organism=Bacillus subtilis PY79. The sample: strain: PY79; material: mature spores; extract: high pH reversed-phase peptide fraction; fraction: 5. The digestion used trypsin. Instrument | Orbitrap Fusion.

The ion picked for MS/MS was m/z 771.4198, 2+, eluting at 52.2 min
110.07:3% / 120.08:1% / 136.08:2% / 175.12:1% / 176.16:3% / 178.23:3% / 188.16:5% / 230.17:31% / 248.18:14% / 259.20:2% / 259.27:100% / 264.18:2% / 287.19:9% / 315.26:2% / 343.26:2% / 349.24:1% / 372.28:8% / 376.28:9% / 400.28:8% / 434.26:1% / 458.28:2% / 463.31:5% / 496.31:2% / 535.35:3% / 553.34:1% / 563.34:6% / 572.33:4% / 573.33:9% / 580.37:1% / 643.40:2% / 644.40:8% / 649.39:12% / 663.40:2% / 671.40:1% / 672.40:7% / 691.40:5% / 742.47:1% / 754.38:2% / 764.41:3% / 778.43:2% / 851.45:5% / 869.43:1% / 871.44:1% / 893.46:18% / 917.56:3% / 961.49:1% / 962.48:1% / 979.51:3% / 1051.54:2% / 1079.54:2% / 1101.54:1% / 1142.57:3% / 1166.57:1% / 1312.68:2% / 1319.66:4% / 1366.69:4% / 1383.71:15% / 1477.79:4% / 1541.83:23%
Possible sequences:
#1 [TMT6plex]-GLYQSDWSK[TMT6plex] (99%)
Mods: a TMT 6/10/11-plex tag on the N-terminus and a TMT 6/10/11-plex tag on K9
Monoisotopic mass: 1540.8291 Da
Error: -2.7 ppm
Share of listed intensity explained: 44%
Bonds covered: 8 of 8
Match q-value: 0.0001
From protein: Uncharacterized protein YmaF (ymaF, O31794)
Position in protein: 5-13
Organism: Bacillus subtilis
Marked peaks: 230.17 cleaved tag; 1541.83 parent; 893.46 b6; 649.39 y3; 376.28 y1; 287.19 b1; 400.28 b2; 372.28 a2; 563.34 b3; 851.45 y5; 691.40 b4; 463.31 y2; 535.35 a3; 1142.57 y7; 979.51 y6; 764.41 y4; 663.40 a4; 1051.54 a7; 259.20 a1; 778.43 b5; 136.08 imm. Y; 1079.54 b7; 962.48 y6-NH3; 1166.57 b8; 961.49 y6-H2O